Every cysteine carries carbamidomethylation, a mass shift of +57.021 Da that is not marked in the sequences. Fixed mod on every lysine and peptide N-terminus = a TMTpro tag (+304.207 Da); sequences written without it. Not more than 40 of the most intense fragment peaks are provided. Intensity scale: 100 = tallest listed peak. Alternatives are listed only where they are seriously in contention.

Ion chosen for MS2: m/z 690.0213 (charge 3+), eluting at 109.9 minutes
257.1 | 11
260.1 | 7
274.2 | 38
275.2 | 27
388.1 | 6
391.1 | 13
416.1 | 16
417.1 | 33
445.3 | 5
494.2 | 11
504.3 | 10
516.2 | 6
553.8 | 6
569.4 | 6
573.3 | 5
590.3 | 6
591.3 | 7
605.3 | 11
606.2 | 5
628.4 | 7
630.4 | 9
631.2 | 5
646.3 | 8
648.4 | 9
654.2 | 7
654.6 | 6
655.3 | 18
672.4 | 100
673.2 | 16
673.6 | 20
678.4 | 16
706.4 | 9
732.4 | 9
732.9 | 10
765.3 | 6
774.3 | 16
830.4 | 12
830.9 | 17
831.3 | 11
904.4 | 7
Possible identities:
  WVIDTGEEQTTIESR | 0.90
Calculated monoisotopic mass: 2067.0445 Da
Bond coverage: 5 of 14
Protein match: Uncharacterized protein (KY5_5610, A0A291QGE9)
Observed mass: 2067.042 Da
Stretches of unproven order: W1-V2, I3-Q9, E13-R15
Peaks accounted for: 391.1 is y3 | 830.4 is b12-H2O(2+) | 605.3 is y5 | 504.3 is y4 | 732.9 is b10(2+) | 706.4 is y6 | 590.3 is b2 | 606.2 is y5 M+1

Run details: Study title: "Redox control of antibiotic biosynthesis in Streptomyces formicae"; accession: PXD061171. Species of origin: Streptomyces formicae. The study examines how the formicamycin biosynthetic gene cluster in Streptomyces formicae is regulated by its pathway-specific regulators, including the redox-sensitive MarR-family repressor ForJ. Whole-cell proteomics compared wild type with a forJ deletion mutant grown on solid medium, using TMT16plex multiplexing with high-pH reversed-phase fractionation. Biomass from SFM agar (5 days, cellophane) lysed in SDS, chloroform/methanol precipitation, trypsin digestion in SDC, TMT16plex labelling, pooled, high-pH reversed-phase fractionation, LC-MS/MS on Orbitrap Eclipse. Sample details: material: whole-cell biomass; medium: SFM agar; time: 5 days growth. Peptides were generated by digestion with trypsin. The fragmentation method was CID, and the measurements were made on Orbitrap Eclipse. Low-resolution MS/MS; allow 0.5 m/z on fragment masses.